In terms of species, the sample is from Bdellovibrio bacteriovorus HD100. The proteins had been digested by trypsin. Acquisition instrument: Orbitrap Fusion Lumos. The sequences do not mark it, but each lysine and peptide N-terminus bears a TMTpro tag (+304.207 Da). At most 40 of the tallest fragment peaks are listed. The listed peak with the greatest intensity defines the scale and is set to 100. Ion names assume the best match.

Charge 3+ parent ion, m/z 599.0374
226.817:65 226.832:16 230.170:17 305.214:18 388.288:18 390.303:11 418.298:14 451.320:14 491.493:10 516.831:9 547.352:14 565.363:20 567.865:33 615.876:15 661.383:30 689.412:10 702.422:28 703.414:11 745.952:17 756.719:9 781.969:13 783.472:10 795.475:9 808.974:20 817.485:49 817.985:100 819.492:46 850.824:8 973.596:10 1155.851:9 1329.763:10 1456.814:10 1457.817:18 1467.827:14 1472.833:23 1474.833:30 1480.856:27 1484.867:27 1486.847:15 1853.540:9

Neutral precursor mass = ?
Subtract 1.00728 from the m/z and multiply the result by 3: 1794.090 Da.

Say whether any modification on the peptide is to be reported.
The answer is no.

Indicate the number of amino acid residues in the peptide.
It contains 7 residues.

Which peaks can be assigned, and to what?
451.320 = y1, 565.363 = y2, 702.422 = y3, 567.865 = y4^2, 689.412 = y6^2, 418.298 = b1, 661.383 = b3, 547.352 = b4^2, 615.876 = b5^2, 390.303 = a1, 305.214 = cleaved tag

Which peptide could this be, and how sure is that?
IQDKHNK
Posterior probability: 0.99

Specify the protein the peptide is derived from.
Aspartokinase (lysC, Q6MRF3), residues 69 to 75.